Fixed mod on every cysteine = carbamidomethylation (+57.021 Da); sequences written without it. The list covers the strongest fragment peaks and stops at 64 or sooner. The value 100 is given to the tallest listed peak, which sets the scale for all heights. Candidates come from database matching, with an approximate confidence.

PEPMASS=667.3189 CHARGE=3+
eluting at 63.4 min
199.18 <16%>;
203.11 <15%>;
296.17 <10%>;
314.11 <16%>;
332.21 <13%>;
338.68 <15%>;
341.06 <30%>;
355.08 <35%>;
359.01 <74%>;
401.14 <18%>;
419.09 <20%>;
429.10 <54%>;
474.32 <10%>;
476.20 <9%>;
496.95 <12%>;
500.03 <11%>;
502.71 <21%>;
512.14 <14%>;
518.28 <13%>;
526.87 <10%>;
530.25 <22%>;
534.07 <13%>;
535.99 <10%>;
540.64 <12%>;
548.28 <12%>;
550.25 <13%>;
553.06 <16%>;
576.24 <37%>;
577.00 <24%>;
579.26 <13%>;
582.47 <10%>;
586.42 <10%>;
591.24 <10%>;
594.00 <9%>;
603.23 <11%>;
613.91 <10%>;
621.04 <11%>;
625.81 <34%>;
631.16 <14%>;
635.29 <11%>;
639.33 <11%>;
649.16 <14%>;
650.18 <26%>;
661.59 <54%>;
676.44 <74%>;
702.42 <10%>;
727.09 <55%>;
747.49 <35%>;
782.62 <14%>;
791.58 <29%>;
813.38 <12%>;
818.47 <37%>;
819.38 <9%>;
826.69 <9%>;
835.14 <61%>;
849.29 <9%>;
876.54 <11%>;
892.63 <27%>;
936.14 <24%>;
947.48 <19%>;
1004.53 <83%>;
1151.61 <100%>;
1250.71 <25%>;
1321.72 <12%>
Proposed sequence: (ac)-SSDSEMAVFGEAAPYLRK
Reliability: 99%
Mods: acetylation on the N-terminus
Chemical formula: C87H134N22O30S
Monoisotopic mass: 1998.9357 Da
Cleavages seen: 14 of 17
Organism: Pogona vitticeps
Observed mass: 1998.935 Da
Labelled peaks:
199.18 <16%> (?);
203.11 <15%> (?);
296.17 <10%> (?);
314.11 <16%> (b3-H2O);
332.21 <13%> (b3);
338.68 <15%> (y5++);
341.06 <30%> (?);
355.08 <35%> (?);
359.01 <74%> (?);
401.14 <18%> (b4-H2O);
419.09 <20%> (b4);
429.10 <54%> (?);
474.32 <10%> (y8++);
476.20 <9%> (?);
496.95 <12%> (?);
500.03 <11%> (?);
502.71 <21%> (y9++);
512.14 <14%> (?);
518.28 <13%> (b10-H2O++);
526.87 <10%> (?);
530.25 <22%> (b5-H2O);
534.07 <13%> (?);
535.99 <10%> (?);
540.64 <12%> (?);
548.28 <12%> (b5);
550.25 <13%> (?);
553.06 <16%> (?);
576.24 <37%> (y10++);
577.00 <24%> (?);
579.26 <13%> (y4);
582.47 <10%> (?);
586.42 <10%> (?);
591.24 <10%> (?);
594.00 <9%> (?);
603.23 <11%> (?);
613.91 <10%> (?);
621.04 <11%> (?);
625.81 <34%> (y11++);
631.16 <14%> (?);
635.29 <11%> (?);
639.33 <11%> (?);
649.16 <14%> (?);
650.18 <26%> (?);
661.59 <54%> (?);
676.44 <74%> (y5);
702.42 <10%> (b14-H2O++);
727.09 <55%> (y13++);
747.49 <35%> (y6);
782.62 <14%> (?);
791.58 <29%> (y14++);
813.38 <12%> (?);
818.47 <37%> (y7);
819.38 <9%> (y7 isotope);
826.69 <9%> (?);
835.14 <61%> (y15++);
849.29 <9%> (b8);
876.54 <11%> (?);
892.63 <27%> (y16++);
936.14 <24%> (y17++);
947.48 <19%> (y8);
1004.53 <83%> (y9);
1151.61 <100%> (y10);
1250.71 <25%> (y11);
1321.72 <12%> (y12)

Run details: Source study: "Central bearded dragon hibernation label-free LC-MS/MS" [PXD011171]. The sample was obtained from Pogona vitticeps. Proteins were digested with trypsin. The instrument used was Orbitrap Fusion Lumos. MS2 resolution: low (0.5 m/z tolerance).